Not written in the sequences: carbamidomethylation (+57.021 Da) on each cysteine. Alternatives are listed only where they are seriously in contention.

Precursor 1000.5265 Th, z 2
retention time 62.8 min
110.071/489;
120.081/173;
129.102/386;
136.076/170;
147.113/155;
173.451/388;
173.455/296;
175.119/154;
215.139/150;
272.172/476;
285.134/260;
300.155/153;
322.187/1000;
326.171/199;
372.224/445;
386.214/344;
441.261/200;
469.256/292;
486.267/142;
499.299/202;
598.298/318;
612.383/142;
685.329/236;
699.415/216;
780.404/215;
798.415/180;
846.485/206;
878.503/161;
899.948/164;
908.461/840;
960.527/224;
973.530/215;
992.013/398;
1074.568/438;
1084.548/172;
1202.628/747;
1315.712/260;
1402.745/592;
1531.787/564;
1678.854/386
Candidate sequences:
#1 LAHFESIQNNFSLLNPR (99%)
Modifications: none; Formula: C90H138N26O26; Matched intensity: 76%; Cleavages seen: 15 of 16; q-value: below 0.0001; From protein: Aldo-keto reductase (SMUL_0176, A0AA86AL09); Stretches of unproven order: L1-A2
Peaks accounted for: {"110.071": "Imm-H", "120.081": "Imm-F", "175.119": "y1", "272.172": "y2", "285.134": "int(HF)", "322.187": "b3", "386.214": "y3", "441.261": "a4", "469.256": "b4", "499.299": "y4", "598.298": "b5", "612.383": "y5", "685.329": "b6", "699.415": "y6", "780.404": "b7-H2O", "798.415": "b7", "846.485": "y7", "899.948": "y15-NH3 2+", "908.461": "y15 2+", "960.527": "y8", "992.013": "precursor-NH3 2+", "1074.568": "y9", "1202.628": "y10", "1315.712": "y11", "1402.745": "y12", "1531.787": "y13", "1678.854": "y14"}

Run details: Species in the dataset: Sulfurospirillum multivorans and Sulfurospirillum cavolei NBRC 109482. Cells lysed by bead mill; crude extract run briefly into SDS gel, band excised, reduced, alkylated, trypsin digested, ZipTip desalted; nano-LC C18 90 min gradient, Orbitrap Fusion DDA with HCD. Conditions of this sample: material: cells; extract: crude extract, short SDS gel cleanup. Proteins were digested with trypsin. The fragmentation method was HCD, and the measurements were made on Orbitrap Fusion.